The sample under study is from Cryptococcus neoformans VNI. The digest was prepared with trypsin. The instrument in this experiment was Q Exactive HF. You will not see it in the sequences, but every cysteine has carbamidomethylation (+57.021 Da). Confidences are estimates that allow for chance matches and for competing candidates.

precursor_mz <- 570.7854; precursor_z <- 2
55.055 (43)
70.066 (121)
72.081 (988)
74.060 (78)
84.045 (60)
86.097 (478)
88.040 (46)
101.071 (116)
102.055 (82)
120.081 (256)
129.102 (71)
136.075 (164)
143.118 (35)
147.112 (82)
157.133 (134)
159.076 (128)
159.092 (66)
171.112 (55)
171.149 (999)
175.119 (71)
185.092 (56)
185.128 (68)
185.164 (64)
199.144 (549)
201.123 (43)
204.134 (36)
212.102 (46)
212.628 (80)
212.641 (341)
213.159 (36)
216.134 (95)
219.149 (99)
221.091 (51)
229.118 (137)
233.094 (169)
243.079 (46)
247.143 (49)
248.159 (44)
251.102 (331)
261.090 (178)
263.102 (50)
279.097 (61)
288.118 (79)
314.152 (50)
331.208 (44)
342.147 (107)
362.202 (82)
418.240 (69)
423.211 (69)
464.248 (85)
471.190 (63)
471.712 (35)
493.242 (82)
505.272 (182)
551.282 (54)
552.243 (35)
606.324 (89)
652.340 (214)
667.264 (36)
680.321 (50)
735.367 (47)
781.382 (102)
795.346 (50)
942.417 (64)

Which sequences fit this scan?
VVFDESPYGK (90%)

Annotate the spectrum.
70.066: P immonium; 72.081: V immonium; 84.045: E-H2O immonium; 88.040: D immonium; 102.055: E immonium; 120.081: F immonium; 129.102: y_1-H2O+; 136.075: Y immonium; 147.112: y_1+; 171.149: a_2+; 185.092: internal SP; 199.144: b_2+; 204.134: y_2+; 219.149: internal VF-CO; 221.091: internal YG; 247.143: internal VF; 263.102: internal FD; 464.248: y_4+; 471.712: y_8++; 551.282: y_5+; 680.321: y_6+; 795.346: y_7+; 942.417: y_8+

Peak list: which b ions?
b2.

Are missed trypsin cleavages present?
The peptide contains none.

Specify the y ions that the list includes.
y1, y2, y4, y5, y6, y7 and y8.